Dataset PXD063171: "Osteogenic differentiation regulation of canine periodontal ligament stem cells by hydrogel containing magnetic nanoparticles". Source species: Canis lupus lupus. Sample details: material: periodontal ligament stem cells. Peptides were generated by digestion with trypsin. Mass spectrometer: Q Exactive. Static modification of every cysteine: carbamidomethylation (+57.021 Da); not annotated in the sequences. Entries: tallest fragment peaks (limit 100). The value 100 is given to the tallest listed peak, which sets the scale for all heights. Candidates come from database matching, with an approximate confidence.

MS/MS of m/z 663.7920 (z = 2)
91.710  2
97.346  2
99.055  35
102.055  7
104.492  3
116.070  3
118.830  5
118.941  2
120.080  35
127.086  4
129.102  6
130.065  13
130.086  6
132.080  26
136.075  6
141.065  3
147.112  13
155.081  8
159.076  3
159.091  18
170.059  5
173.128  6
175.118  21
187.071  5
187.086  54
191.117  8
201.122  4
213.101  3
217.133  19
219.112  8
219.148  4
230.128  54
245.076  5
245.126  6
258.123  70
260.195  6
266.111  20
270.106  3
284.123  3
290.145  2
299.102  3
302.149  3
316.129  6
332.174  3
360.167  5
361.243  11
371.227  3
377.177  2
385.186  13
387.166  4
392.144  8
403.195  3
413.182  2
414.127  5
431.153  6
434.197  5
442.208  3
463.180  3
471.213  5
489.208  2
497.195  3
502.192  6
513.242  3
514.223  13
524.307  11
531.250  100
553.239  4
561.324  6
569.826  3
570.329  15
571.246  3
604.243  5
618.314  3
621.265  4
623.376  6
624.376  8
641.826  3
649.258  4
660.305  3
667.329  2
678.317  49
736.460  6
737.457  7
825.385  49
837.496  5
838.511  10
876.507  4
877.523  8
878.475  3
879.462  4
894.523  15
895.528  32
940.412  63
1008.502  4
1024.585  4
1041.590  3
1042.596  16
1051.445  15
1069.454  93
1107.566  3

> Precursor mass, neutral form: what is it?
The m/z less the proton mass (1.00728), all multiplied by 2, is 1325.569 Da.

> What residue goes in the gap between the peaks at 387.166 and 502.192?
The gap comes to 115.026. The residue that fits is aspartate (D), residue mass 115.027.

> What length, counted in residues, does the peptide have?
Residue count: 11.

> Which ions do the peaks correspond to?
102.055: imm(E), 120.080: imm(F), 127.086: PG-CO internal, 155.081: PG internal, 159.091: imm(W), 175.118: y1, 217.133: FP-CO internal, 230.128: a2, 245.076: ED internal, 245.126: FP internal, 258.123: b2, 290.145: y2, 302.149: FPG internal, 316.129: WE internal, 377.177: y3, 387.166: b3, 392.144: EDF internal, 431.153: WED internal, 434.197: y4, 502.192: b4, 513.242: y5-H2O, 514.223: y5-NH3, 531.250: y5, 621.265: a5, 649.258: b5, 660.305: y6-H2O, 678.317: y6, 825.385: y7, 940.412: y8, 1051.445: y9-H2O, 1069.454: y9

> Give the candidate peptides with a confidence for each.
* AWEDFFPGSDR | 99%
Another precursor seems to contribute: EGPFGTLVYTIK, 2+, precursor 662.86. Ions: 147.112: y1, 187.071: b2, 260.195: y2, 284.123: b3, 361.243: y3, 524.307: y4, 623.376: y5, 736.460: y6, 894.523: y8, 1041.590: y9